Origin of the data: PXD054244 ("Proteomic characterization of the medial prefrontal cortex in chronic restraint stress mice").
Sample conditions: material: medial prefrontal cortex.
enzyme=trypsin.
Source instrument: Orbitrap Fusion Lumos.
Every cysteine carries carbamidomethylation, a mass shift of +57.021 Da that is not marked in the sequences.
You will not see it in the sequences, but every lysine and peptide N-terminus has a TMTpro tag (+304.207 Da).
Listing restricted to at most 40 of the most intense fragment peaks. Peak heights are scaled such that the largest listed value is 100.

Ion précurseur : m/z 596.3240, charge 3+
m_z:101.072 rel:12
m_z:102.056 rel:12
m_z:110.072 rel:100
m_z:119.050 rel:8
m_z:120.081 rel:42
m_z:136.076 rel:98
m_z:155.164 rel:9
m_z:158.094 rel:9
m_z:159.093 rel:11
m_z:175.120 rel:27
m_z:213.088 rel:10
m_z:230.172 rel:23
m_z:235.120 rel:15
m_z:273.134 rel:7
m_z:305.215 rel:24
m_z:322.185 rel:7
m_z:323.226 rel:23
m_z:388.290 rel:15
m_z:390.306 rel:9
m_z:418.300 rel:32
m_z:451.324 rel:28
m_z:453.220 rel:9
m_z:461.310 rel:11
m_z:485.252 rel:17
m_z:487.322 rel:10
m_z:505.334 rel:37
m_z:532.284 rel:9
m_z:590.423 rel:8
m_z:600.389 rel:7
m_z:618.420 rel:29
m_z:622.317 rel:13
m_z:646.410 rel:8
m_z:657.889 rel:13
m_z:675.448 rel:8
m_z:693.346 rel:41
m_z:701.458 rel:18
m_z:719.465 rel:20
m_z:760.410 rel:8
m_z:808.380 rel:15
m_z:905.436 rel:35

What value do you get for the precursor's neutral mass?
Mass (neutral) 1785.950 Da, computed as (m/z − 1.00728) × 3.

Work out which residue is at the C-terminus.
Arginine, R.

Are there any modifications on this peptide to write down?
No modification to report.

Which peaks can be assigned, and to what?
110.072 -> immonium H | 120.081 -> immonium F | 136.076 -> immonium Y | 158.094 -> y(1)-NH3 | 175.120 -> y(1) | 213.088 -> internal-PD | 305.215 -> tag ion | 322.185 -> y(2) | 390.306 -> a(1) | 418.300 -> b(1) | 453.220 -> y(7)^2 | 485.252 -> y(3) | 487.322 -> b(2)-H2O | 505.334 -> b(2) | 590.423 -> a(3) | 618.420 -> b(3) | 622.317 -> y(4) | 693.346 -> y(5) | 701.458 -> b(4)-H2O | 719.465 -> b(4) | 808.380 -> y(6) | 905.436 -> y(7)

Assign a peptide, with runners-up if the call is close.
LSLTYPDAHYFR
Reliability: high

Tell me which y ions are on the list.
y1, y2, y3, y4, y5, y6 and y7.

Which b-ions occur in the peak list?
b1, b2, b3 and b4.

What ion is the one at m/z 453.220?
The ion y(7)^2 gives the peak at m/z 453.220; it corresponds to the last 7 residues (PDAHYFR), charge 2+.

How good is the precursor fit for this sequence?
The mass error is +7.1 ppm, as the calculated m/z is 596.3198.